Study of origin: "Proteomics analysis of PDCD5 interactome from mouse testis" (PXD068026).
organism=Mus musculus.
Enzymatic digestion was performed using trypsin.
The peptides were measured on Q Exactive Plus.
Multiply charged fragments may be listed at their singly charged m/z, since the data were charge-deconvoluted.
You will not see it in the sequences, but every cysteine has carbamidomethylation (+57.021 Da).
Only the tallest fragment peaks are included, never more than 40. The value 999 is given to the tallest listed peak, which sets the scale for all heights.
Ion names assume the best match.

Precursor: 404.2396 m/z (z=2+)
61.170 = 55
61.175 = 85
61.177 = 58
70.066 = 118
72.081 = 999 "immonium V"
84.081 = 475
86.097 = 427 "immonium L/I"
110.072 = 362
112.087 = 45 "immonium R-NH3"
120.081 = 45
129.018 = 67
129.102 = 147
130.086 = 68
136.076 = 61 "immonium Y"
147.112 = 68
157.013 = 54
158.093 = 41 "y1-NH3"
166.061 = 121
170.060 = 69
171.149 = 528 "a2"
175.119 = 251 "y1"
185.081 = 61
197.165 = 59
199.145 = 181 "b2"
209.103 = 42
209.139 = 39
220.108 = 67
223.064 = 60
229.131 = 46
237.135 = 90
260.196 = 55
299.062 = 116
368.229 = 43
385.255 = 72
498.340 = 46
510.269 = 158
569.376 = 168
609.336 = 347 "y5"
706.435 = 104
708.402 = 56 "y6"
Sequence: VVAYSLR 0.60
Neutral mass: 806.465 Da